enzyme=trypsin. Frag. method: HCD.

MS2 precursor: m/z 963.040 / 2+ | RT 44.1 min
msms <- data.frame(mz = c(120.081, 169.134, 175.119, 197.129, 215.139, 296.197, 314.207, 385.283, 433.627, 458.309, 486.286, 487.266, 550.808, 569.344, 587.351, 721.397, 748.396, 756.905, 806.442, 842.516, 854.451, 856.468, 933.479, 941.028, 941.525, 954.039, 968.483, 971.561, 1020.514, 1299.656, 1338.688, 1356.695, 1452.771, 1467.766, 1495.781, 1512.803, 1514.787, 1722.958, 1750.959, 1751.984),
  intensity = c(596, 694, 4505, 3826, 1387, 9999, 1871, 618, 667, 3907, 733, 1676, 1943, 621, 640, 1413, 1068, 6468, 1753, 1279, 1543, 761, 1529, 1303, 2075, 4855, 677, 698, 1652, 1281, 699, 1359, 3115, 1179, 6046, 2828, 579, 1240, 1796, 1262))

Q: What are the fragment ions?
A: y1 +R = 175.12; y4 +ALV = 458.31; y5 +E = 587.35; y7 +VR = 842.52; y8 +E = 971.56; y8++ = 486.29; y9++ +E = 550.81; y13 = 1512.80; y13++ = 756.91; y14++ +V = 806.44; b2 +LT = 215.14; b3 +V = 314.21; b13 = 1467.77; b16 +ALV = 1750.96; y5-H2O = 569.34; y11-NH3 = 1299.66; y13-NH3 = 1495.78; y13-NH3++ = 748.40; b2-H2O = 197.13; b3-H2O = 296.20; a16 = 1722.96; parent-H2O++ = 954.04

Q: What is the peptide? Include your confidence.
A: {"LTVVPVSEEEVREALVR": "99%"}

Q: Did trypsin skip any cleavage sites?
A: Total missed: 1 (after R12).